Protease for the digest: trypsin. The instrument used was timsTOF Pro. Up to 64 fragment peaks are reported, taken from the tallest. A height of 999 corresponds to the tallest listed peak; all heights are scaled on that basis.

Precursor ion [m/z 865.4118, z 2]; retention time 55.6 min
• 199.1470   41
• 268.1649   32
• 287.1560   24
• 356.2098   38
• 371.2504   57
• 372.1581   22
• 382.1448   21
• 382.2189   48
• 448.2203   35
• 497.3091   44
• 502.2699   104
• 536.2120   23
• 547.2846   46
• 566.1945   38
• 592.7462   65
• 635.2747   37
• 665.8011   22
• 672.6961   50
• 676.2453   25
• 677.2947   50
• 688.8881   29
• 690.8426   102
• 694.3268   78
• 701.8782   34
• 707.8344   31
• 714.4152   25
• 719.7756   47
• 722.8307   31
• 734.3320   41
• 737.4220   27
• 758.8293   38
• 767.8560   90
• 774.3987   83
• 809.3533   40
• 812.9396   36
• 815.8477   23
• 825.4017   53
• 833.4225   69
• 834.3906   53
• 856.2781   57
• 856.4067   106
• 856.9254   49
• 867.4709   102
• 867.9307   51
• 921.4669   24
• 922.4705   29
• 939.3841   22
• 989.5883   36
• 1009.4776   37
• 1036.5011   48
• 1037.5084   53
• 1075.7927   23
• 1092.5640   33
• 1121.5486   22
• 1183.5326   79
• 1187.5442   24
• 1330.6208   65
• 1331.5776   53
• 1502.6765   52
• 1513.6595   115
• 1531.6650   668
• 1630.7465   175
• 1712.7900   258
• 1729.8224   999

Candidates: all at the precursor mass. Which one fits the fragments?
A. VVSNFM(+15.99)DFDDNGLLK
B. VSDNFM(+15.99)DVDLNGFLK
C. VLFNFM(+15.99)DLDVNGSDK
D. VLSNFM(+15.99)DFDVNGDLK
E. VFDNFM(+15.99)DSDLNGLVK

A. Matched b and y ions by option: 13 for A, 1 for B, 2 for C, 1 for D and 1 for E.

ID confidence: 99%
Assignments: {"y7+": 774.3987, "y8+": 921.4669, "y9+": 1036.5011, "y10+": 1183.5326, "y11+": 1330.6208, "y11++": 665.8011, "y12++": 722.8307, "y13+": 1531.6650, "y14+": 1630.7465, "b2+": 199.1470, "b5+": 547.2846, "b6+": 694.3268, "b7+": 809.3533, "y13-H2O+": 1513.6595, "b3-H2O+": 268.1649, "b6-NH3+": 677.2947, "b8-NH3+": 939.3841, "p-H2O++": 856.4067, "p+": 1729.8224, "internal VSNF": 448.2203, "y9+ 13C": 1037.5084}